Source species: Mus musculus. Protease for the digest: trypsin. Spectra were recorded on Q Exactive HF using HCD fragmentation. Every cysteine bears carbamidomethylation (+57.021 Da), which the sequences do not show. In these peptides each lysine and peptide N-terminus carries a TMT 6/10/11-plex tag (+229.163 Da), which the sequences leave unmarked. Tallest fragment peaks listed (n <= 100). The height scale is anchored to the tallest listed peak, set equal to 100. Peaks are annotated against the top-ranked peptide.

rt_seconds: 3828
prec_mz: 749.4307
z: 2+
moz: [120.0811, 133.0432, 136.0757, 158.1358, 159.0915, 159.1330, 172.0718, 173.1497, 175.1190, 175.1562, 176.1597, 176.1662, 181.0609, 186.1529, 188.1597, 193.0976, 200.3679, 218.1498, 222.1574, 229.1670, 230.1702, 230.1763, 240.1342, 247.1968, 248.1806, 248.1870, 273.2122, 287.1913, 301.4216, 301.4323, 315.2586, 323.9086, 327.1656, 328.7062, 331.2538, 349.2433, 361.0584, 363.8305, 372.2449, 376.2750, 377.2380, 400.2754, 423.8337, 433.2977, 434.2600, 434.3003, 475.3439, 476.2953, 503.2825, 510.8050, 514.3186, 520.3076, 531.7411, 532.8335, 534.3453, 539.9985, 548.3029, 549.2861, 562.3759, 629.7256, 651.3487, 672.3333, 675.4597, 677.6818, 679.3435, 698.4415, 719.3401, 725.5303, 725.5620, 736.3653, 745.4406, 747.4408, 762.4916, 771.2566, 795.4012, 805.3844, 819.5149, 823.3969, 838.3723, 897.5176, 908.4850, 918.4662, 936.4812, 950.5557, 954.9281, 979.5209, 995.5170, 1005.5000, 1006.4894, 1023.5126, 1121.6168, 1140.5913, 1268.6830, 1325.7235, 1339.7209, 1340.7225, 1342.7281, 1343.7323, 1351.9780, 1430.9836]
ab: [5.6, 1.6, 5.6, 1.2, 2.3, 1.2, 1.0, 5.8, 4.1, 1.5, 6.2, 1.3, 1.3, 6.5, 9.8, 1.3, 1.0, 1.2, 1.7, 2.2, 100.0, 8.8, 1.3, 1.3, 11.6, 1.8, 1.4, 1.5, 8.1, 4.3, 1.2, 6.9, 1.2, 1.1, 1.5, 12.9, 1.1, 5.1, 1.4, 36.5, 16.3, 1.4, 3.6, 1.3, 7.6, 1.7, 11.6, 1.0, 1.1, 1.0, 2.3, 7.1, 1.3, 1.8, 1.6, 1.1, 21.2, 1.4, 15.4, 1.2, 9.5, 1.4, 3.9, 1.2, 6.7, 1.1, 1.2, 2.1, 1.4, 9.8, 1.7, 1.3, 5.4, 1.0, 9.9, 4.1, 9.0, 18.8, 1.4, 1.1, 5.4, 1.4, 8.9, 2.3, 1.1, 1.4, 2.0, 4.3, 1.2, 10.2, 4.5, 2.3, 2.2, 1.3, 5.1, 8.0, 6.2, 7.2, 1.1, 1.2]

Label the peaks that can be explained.
mz,ion
376.28,y1 +K
475.34,y2 +V
562.38,y3 +S
675.46,y4 +L
762.49,y5 +S
819.51,y6 +G
950.56,y7 +M
1121.62,y9 +GN
377.24,b1 +F
434.26,b2 +G
548.30,b3 +N
679.34,b4 +M
736.37,b5 +G
823.40,b6 +S
936.48,b7 +L
1023.51,b8 +S
719.34,b5-NH3
805.38,b6-H2O
918.47,b7-H2O
1005.50,b8-H2O
1006.49,b8-NH3
349.24,a1
520.31,a3
651.35,a4
795.40,a6
908.49,a7
995.52,a8
172.07,int. GN
120.08,imm. F
230.17,tag ion

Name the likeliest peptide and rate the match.
FGNMGSLSVK
Posterior probability: 99%
Lower-ranked matches: none